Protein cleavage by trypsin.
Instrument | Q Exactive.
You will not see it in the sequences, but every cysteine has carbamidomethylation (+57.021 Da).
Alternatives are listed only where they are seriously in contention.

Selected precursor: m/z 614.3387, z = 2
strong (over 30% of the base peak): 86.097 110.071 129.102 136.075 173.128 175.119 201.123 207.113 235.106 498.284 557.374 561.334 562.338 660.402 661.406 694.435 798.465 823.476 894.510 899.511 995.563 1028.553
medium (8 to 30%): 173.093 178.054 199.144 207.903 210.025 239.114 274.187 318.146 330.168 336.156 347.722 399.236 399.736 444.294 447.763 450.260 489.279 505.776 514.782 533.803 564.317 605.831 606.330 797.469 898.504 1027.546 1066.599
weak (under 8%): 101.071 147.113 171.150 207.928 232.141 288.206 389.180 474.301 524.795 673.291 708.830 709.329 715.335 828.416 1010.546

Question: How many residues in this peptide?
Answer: 11 residues long.

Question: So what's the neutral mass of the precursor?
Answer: 1226.663 Da, calculated as (m/z − 1.00728) × 2.

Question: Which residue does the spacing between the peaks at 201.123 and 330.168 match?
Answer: A residue mass of 129.043, that of glutamate (E), matches the observed gap of 129.045.

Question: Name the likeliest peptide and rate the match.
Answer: TVETHVSSVLR
Confidence in the match: 0.99

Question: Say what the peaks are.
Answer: imm. L/I at 86.097, imm. H at 110.071, a2+ at 173.128, y1+ at 175.119, b2+ at 201.123, y2+ at 288.206, b3+ at 330.168, y7++ at 399.236, y4+ at 474.301, y9-NH3++ at 505.776, y5+ at 561.334, precursor-NH3++ at 605.831, precursor-NH3++ iso1 at 606.330, y6+ at 660.402, y7+ at 797.469, y8+ at 898.504, y9-NH3+ at 1010.546, y9+ at 1027.546
Likely interfering peptide: YATAEHLAVVR/2 at m/z 615.34, with b2+ at 235.106, y2+ at 274.187, b3+ at 336.156, y4+ at 444.294, y5+ at 557.374, b6+ at 673.291, y6+ at 694.435, y7+ at 823.476, y8+ at 894.510, y9+ at 995.563, y10+ at 1066.599